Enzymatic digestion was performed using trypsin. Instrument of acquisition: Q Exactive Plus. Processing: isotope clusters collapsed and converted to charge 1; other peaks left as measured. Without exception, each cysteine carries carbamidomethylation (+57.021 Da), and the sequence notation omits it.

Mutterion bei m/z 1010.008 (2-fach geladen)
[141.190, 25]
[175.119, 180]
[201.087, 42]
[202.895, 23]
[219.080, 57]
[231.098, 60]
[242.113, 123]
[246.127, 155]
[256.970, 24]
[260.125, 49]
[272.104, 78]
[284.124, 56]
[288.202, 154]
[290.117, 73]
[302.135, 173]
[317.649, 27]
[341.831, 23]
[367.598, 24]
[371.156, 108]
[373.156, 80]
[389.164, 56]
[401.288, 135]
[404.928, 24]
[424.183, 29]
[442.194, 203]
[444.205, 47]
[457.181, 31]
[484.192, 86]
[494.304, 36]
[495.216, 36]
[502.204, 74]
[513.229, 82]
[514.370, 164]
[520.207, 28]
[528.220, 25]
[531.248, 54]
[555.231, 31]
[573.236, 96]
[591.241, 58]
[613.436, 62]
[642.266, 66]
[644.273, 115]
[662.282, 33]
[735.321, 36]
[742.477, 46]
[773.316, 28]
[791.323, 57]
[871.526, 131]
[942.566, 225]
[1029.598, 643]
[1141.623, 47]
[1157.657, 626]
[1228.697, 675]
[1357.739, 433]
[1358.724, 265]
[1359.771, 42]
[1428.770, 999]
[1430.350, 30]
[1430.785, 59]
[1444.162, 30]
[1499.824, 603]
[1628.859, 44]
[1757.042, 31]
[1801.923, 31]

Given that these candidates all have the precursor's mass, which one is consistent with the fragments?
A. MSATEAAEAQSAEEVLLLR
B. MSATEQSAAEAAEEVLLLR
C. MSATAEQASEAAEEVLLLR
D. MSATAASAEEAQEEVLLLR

A.

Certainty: 99%
Explained peaks:
y(13)+	1428.77
y(11)+	1228.70
y(9)+	1029.60
y(10)+	1157.66
y(14)+	1499.82
y(12)+	1357.74
y(8)+	942.57
y(1)+	175.12
internal ATE	302.14
y(4)+	514.37
y(2)+	288.20
y(3)+	401.29
y(7)+	871.53
internal SAT-H2O	242.11
b(7)-H2O+	644.27
b(6)-H2O+	573.24
b(4)-H2O+	373.16
b(3)-H2O+	272.10
b(5)-H2O+	502.20
b(3)+	290.12
y(5)+	613.44
internal TE	231.10
b(6)+	591.24
b(2)+	219.08
b(8)+	791.32
internal ATE-H2O	284.12
internal SAT	260.13
y(6)+	742.48
y(15)+	1628.86
internal EA	201.09
b(7)+	662.28
b(8)-H2O+	773.32
b(5)+	520.21